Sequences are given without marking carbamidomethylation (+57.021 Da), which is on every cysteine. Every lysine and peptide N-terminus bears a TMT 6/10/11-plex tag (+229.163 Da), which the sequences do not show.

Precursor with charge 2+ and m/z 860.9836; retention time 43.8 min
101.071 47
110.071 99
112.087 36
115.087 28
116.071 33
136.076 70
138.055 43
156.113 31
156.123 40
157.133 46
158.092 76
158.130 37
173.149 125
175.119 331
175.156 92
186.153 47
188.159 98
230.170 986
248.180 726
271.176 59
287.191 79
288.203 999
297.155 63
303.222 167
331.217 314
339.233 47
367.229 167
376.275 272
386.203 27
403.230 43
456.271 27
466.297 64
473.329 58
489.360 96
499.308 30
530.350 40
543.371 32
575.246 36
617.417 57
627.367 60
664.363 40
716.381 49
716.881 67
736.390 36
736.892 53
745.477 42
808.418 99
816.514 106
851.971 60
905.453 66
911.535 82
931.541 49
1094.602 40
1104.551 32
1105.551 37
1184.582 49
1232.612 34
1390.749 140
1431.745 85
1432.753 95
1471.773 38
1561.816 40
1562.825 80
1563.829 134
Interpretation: TPAQYDAQQLK
Est. probability: 99%
Modifications: only the fixed ones; Elemental formula: C71[13C]8H127N17[15N]2O23; Calculated monoisotopic mass: 1719.9561 Da; Error: -2.0 ppm; Intensity explained: 38%; Backbone bonds with an ion: 9 of 10; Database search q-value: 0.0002; Precursor neutral mass: 1719.953 Da
Matched peaks: imm(Q) (101.071), imm(Y) (136.076), intact tag (230.170), internal PAQ (297.155), a1 (303.222), b1 (331.217), y1 (376.275), y2 (489.360), b3 (499.308), internal PAQYD (575.246), y3 (617.417), b4 (627.367), y4 (745.477), y5 (816.514), b6 (905.453), y6 (931.541), y7 (1094.602), b8 (1104.551), b8 13C (1105.551), b9 (1232.612), y10 (1390.749)

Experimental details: Source species: Oreochromis niloticus niloticus. Experimental condition: fraction: 10. Proteolysis was carried out with trypsin. The instrument was Q Exactive, and the fragmentation method was HCD.